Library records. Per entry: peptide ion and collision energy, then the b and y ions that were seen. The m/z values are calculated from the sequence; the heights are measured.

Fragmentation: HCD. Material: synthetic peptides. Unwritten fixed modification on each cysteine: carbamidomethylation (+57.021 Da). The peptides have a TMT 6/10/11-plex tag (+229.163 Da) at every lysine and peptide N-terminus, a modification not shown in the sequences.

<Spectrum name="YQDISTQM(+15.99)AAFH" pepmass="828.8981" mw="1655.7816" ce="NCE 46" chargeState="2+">
<MZ>156.077 303.145 374.182 393.234 445.219 521.292 636.319 749.403 836.435 937.483 1065.541</MZ>
<relInt>95 12 2 18 2 14 100 23 16 6 4</relInt>
<ion>"y1" "y2" "y3" "b1" "y4" "b2" "b3" "b4" "b5" "b6" "b7"</ion>
</Spectrum>

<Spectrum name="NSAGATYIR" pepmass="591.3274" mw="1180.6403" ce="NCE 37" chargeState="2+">
<MZ>175.119 288.203 344.213 431.245 451.266 502.282 552.314 559.304 623.351 630.341 680.373 731.389 751.410 838.442 894.452 1007.536</MZ>
<relInt>80 8 21 17 6 18 4 28 3 52 18 100 22 42 62 31</relInt>
<ion>"y1" "y2" "b1" "b2" "y3" "b3" "y4" "b4" "y5" "b5" "y6" "b6" "y7" "y8" "b7" "b8"</ion>
</Spectrum>

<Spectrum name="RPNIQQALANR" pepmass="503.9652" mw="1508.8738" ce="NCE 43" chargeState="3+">
<MZ>175.119 193.639 237.145 289.162 299.187 355.729 360.199 386.271 419.758 457.264 473.283 483.788 519.306 544.320 575.848 597.367 611.367 668.388 672.379 710.451 800.437 838.510 913.521 966.568 1027.564 1037.605 1124.617</MZ>
<relInt>67 6 1 11 21 7 33 9 49 1 34 100 63 51 17 9 5 6 33 5 18 9 5 5 3 6 10</relInt>
<ion>"y1" "b1²⁺" "y4²⁺" "y2" "b3²⁺" "b4²⁺" "y3" "b1" "b5²⁺" "y8²⁺" "y4" "b6²⁺" "b7²⁺" "y5" "b8²⁺" "b3" "b9²⁺" "b10²⁺" "y6" "b4" "y7" "b5" "y8" "b6" "y9" "b7" "y10"</ion>
</Spectrum>

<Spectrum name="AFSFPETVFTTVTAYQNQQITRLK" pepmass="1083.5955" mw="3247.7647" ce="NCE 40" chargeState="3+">
<MZ>301.207 376.276 448.276 489.360 535.308 645.461 682.376 760.941 908.472 987.651 997.565 1009.519 1108.588 1229.753 1255.656 1520.875 1591.912 1692.959</MZ>
<relInt>59 49 45 17 73 8 100 9 28 9 8 46 27 23 10 11 13 15</relInt>
<ion>"b1" "y1" "b2" "y2" "b3" "y3" "b4" "y10²⁺" "b6" "y6" "y15²⁺" "b7" "b8" "y8" "b9" "y10" "y11" "y12"</ion>
</Spectrum>

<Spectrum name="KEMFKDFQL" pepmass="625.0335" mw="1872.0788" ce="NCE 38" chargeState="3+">
<MZ>132.102 260.160 294.218 358.739 424.259 497.793 587.428 676.422 733.936 807.470 847.511 871.499 879.514 994.580 1026.582 1157.623 1286.665</MZ>
<relInt>19 12 25 100 44 25 12 12 69 31 6 12 19 6 12 19 12</relInt>
<ion>"y1" "y2" "b1²⁺" "b2²⁺" "b3²⁺" "b4²⁺" "b1" "b5²⁺" "b6²⁺" "b7²⁺" "b3" "b8²⁺" "y5" "b4" "y6" "y7" "y8"</ion>
</Spectrum>

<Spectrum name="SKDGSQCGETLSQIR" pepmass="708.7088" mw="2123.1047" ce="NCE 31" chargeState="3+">
<MZ>175.119 288.203 317.202 337.734 395.247 416.262 423.758 467.274 503.294 531.303 611.319 616.378 639.829 704.351 717.425 754.874 789.487 811.416 854.932 903.489 904.462 918.962 933.541 975.504 1063.520 1191.579 1278.651 1335.632</MZ>
<relInt>18 2 2 3 100 2 3 9 7 21 18 5 7 26 14 20 2 13 11 19 10 19 2 19 15 4 2 44</relInt>
<ion>"y1" "y2" "b1" "b2²⁺" "b3²⁺" "y3" "b4²⁺" "b5²⁺" "y4" "b6²⁺" "b7²⁺" "y5" "b8²⁺" "b9²⁺" "y6" "b10²⁺" "b3" "b11²⁺" "b12²⁺" "y8" "y14²⁺" "b13²⁺" "b5" "b14²⁺" "y9" "y10" "b8" "y12"</ion>
</Spectrum>

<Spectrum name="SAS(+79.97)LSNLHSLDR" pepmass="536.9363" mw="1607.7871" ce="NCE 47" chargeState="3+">
<MZ>175.119 314.164 317.202 388.239 403.230 490.262 627.321 740.405 854.448 941.480</MZ>
<relInt>100 12 32 36 15 71 28 5 2 2</relInt>
<ion>"y1" "y5²⁺" "b1" "b2" "y3" "y4" "y5" "y6" "y7" "y8"</ion>
</Spectrum>

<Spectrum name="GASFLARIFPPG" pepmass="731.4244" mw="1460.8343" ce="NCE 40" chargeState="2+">
<MZ>173.092 270.145 287.192 358.229 445.261 466.779 523.321 592.329 596.856 645.382 705.413 757.436 776.450 870.520 932.552 1017.588 1045.636 1104.620 1175.657 1192.704</MZ>
<relInt>57 100 16 15 17 68 12 43 16 15 38 5 22 9 7 10 5 10 14 7</relInt>
<ion>"y2" "y3" "b1" "b2" "b3" "b7²⁺" "b8²⁺" "b4" "b9²⁺" "b10²⁺" "b5" "y7" "b6" "y8" "b7" "y9" "b8" "y10" "y11" "b9"</ion>
</Spectrum>

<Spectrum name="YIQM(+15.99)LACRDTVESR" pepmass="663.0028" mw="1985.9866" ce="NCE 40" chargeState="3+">
<MZ>175.119 262.151 391.194 393.234 431.723 490.262 506.318 511.738 547.256 591.310 603.798 634.376 698.849 706.337 749.373 781.412 862.438 863.429 894.496</MZ>
<relInt>41 100 9 39 3 7 39 2 5 33 6 42 2 19 1 6 3 2 1</relInt>
<ion>"y1" "y2" "y3" "b1" "y7²⁺" "y4" "b2" "y8²⁺" "y9²⁺" "y5" "y10²⁺" "b3" "b9²⁺" "y6" "b10²⁺" "b4" "y7" "b12²⁺" "b5"</ion>
</Spectrum>

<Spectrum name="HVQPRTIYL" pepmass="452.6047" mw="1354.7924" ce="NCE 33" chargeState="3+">
<MZ>132.102 184.118 233.652 295.165 297.682 367.229 424.259 466.298 474.782 531.325 594.356 612.856 762.451 890.509 1061.642</MZ>
<relInt>29 3 1 13 11 35 13 22 50 100 7 42 24 2 1</relInt>
<ion>"y1" "b1²⁺" "b2²⁺" "y2" "b3²⁺" "b1" "b5²⁺" "b2" "b6²⁺" "b7²⁺" "b3" "b8²⁺" "y6" "y7" "b7"</ion>
</Spectrum>

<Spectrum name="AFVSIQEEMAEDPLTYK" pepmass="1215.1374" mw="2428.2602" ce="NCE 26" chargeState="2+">
<MZ>376.276 448.276 539.339 547.344 747.460 850.524 1579.751</MZ>
<relInt>33 17 17 17 17 100 17</relInt>
<ion>"y1" "b2" "y2" "b3" "b5" "y5" "b12"</ion>
</Spectrum>

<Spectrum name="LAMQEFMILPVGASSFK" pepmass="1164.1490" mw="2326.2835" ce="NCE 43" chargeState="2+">
<MZ>343.254 376.276 414.291 523.344 545.332 610.376 673.390 697.408 768.445 802.433 825.467 949.501 1021.588 1080.542 1134.672 1193.626 1306.710</MZ>
<relInt>87 38 82 22 54 24 57 21 9 100 32 86 42 59 13 27 9</relInt>
<ion>"b1" "y1" "b2" "y2" "b3" "y3" "b4" "y4" "y5" "b5" "y6" "b6" "y8" "b7" "y9" "b8" "b9"</ion>
</Spectrum>